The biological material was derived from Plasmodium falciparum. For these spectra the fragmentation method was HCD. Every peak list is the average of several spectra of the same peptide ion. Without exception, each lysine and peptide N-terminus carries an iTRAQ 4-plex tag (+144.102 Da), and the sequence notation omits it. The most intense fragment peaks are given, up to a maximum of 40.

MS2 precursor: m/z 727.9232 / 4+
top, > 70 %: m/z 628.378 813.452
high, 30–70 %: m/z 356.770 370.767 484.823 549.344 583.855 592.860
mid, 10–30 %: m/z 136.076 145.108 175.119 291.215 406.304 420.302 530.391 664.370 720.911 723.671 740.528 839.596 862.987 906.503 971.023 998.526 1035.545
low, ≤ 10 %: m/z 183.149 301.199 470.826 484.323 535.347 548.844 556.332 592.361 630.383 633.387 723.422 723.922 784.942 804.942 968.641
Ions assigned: 175.119 [y1 +R]; 628.378 [y6]; 556.332 [y10²⁺]; 664.370 [y12²⁺ +SE]; 720.911 [y13²⁺ +L]; 784.942 [y14²⁺ +Q]; 813.452 [y15²⁺ +G]; 862.987 [y16²⁺ +V]; 906.503 [y17²⁺ +S]; 971.023 [y18²⁺ +E]; 1035.545 [y19²⁺ +E]; 530.391 [b2 +LK]; 740.528 [b4 +PL]; 370.767 [b4²⁺]; 839.596 [b5 +V]; 420.302 [b5²⁺]; 968.641 [b6 +E]; 484.823 [b6²⁺]; 549.344 [b7²⁺ +E]; 592.860 [b8²⁺ +S]; 804.942 [y15-NH3²⁺]; 583.855 [b8-H2O²⁺]; 633.387 [b9-H2O²⁺]; 723.422 [prec-H2O⁴⁺]; 723.671 [prec-NH3⁴⁺]; 145.108 [whole tag]; 723.922 [prec-NH3⁴⁺ isotope]
Likeliest peptide: LKPLVEESVGQLSEVLRDPSVAVR
ID confidence: very strong, 99%
Molecular formula: C123[13C]6H222N34[15N]2O39
Calculated mass: 2907.6637 Da
Matched intensity: 81%
Bonds covered: 13 of 23
Order not fixed by the main ion series: L1-K2, P3-L4, S13-E14, V15-D18, P19-V23